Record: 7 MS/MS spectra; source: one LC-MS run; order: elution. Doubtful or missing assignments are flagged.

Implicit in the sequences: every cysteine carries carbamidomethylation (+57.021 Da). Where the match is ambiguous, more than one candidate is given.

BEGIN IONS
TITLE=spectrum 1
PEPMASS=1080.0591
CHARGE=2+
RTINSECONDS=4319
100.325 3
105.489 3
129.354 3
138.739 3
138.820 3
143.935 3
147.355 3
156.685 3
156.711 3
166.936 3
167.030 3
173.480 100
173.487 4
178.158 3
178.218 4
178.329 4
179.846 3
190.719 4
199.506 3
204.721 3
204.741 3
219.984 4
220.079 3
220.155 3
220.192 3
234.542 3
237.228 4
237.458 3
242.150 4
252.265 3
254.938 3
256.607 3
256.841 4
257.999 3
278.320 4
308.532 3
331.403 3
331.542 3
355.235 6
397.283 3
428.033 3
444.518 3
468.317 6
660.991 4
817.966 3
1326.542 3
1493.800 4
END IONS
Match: AAVLSILHELREDTGESYR, probability 0.35
Observed mass: 2158.104 Da
Assigned peaks: 242.15 b3, 355.24 b4

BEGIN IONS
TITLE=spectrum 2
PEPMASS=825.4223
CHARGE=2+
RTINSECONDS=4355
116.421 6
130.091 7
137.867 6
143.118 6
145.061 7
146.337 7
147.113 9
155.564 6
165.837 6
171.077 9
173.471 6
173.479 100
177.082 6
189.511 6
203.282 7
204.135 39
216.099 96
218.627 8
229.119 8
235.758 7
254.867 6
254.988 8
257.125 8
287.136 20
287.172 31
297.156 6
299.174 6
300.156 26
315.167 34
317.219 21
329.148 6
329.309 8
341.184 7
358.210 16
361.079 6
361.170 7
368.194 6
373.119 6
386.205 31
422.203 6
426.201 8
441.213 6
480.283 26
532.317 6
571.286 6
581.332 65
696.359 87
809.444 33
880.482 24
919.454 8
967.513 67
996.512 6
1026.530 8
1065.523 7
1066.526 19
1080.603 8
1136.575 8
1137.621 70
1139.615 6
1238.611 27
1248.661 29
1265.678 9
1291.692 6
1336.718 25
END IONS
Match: LDALTAFADNSPSSLK, probability 0.55
Observed mass: 1648.830 Da
Assigned peaks: 147.11 y1, 1065.52 y10, 229.12 b2, 300.16 b3

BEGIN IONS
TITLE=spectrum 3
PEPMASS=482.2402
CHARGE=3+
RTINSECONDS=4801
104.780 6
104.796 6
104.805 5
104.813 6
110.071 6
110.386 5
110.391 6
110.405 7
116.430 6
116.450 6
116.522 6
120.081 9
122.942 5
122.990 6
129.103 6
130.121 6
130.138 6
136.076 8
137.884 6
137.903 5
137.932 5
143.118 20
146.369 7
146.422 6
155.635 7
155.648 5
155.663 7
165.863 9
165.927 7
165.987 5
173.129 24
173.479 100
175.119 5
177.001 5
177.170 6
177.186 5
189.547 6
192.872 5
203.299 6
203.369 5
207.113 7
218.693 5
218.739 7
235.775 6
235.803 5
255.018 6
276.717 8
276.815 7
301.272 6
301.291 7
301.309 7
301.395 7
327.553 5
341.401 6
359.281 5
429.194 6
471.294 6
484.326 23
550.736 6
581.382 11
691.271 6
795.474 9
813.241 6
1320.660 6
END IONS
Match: no peptide assigned
Observed mass: 1443.699 Da

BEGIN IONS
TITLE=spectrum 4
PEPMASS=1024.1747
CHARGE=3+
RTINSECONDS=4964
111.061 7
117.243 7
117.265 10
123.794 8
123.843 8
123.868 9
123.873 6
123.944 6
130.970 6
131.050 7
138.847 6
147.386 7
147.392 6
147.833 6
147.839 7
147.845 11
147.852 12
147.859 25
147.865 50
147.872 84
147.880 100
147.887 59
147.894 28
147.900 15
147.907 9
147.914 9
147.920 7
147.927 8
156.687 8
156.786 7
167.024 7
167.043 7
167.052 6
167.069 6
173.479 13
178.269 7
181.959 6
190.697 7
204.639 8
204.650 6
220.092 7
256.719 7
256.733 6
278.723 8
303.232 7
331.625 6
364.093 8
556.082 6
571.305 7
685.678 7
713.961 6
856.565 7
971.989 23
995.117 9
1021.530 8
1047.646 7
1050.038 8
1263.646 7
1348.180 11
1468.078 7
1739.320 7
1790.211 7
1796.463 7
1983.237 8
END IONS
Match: STTSPADQLAGVPVRPAADDADQAYGEVLR, probability 0.60
Observed mass: 3069.502 Da
Assigned peaks: 971.99 y18++, 1021.53 y19++, 1050.04 y20++, 1263.65 y24++

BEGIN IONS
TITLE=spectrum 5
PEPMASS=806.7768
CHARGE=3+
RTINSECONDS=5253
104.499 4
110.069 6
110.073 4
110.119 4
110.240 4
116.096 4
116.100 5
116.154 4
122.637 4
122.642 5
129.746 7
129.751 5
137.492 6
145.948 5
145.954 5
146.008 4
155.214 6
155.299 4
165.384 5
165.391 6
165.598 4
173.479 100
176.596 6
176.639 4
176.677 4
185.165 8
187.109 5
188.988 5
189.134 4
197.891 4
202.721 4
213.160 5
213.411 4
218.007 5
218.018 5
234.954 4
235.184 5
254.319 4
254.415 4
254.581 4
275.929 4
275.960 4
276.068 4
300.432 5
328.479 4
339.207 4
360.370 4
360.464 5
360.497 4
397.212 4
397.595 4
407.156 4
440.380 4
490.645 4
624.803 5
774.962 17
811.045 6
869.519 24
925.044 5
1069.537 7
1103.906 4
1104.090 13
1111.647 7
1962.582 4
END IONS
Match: VLDNEGIEPQLVEIPGRPTTIK, probability 0.60
Observed mass: 2417.309 Da
Assigned peaks: 869.52 y8, 1111.65 y10, 774.96 y14++, 213.16 b2, 185.17 a2

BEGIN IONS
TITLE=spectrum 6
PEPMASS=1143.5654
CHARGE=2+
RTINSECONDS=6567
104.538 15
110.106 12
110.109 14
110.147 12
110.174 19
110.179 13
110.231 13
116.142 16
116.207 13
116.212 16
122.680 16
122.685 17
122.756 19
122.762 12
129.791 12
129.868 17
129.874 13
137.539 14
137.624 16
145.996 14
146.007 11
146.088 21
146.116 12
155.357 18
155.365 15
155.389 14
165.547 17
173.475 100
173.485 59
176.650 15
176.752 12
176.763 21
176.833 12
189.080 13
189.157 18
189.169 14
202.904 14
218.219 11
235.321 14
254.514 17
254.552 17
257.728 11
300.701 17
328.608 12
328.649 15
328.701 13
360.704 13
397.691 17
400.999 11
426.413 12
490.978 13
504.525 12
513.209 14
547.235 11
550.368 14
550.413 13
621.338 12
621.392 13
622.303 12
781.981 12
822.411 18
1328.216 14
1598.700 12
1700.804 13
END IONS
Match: no peptide assigned
Observed mass: 2285.116 Da

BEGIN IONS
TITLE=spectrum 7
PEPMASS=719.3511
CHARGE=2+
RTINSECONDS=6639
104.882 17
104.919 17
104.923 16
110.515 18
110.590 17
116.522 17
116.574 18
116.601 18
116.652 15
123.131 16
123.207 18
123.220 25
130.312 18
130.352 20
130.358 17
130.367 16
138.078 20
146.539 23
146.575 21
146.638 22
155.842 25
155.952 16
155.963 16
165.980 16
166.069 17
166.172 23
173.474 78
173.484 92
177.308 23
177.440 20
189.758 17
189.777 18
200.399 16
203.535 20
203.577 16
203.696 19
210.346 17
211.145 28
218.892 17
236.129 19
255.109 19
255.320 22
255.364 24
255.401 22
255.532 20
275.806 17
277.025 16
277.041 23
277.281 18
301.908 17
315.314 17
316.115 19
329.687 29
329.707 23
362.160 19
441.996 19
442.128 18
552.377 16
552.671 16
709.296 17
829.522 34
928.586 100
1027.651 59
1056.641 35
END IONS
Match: unknown
Observed mass: 1436.688 Da

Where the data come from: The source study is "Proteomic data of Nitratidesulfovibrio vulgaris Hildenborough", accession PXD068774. This sample is of Nitratidesulfovibrio vulgaris str. Hildenborough origin. Sample details: strain: Hildenborough DSM 644; material: whole cell pellet; treatment: no sulfamethoxazole; dose: 0 µM; medium: hydrogen, acetate, sulfate; time: day 31, late stationary phase; extract: tryptic digest of crude extract. The proteins were cleaved with trypsin. The fragmentation method was HCD, and the measurements were made on Orbitrap Fusion.